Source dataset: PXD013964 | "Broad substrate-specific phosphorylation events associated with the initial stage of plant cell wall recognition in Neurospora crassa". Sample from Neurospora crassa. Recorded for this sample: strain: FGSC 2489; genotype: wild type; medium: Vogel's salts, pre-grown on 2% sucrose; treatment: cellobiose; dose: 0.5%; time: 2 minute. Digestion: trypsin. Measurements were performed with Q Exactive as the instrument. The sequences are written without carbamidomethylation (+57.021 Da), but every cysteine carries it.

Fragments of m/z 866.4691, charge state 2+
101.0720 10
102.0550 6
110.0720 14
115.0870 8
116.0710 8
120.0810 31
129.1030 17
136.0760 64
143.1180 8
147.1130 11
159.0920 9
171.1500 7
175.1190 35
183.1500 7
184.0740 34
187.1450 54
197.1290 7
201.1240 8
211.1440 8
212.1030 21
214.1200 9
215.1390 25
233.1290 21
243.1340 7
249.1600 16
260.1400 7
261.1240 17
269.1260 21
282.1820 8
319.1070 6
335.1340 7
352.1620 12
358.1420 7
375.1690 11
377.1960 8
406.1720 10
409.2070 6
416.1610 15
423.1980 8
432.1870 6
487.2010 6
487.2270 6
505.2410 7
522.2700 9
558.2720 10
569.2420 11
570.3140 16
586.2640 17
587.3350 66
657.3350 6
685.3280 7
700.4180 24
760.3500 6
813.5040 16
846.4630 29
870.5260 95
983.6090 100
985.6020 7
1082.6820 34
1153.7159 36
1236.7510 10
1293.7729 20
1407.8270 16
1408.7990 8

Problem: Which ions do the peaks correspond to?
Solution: 136.0760 Imm-Y, 175.1190 y1, 183.1500 internal LP-CO, 211.1440 internal LP, 212.1030 internal PN, 233.1290 a2, 261.1240 b2, 269.1260 internal PNG, 282.1820 internal PLA, 319.1070 internal NGM[Oxidation], 358.1420 b3-NH3, 375.1690 b3, 377.1960 y3, 416.1610 internal PNGM[Oxidation], 432.1870 b4, 487.2010 internal PNGM[Oxidation]A, 570.3140 y5-NH3, 586.2640 b6-CH4SO, 587.3350 y5, 685.3280 b7-CH4SO, 700.4180 y6, 813.5040 y7, 870.5260 y8, 983.6090 y9, 1082.6820 y10, 1153.7159 y11, 1236.7510 y12-CH4SO, 1293.7729 y13-CH4SO, 1407.8270 y14-CH4SO

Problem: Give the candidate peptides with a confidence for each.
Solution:
- YPNGM[Oxidation]AVLGLLPLAMR (confident, 99%)

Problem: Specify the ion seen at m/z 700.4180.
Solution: The m/z 700.4180 peak is y6, meaning the last 6 residues (LPLAMR), charge 1+.

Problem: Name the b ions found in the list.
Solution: b2, b3 and b4.

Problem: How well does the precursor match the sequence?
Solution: Compared with the calculated m/z (866.4679), the error amounts to +1.4 ppm.

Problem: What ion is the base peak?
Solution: The peak at m/z 983.6090 is y9: the last 9 residues (LGLLPLAMR), charge 1+.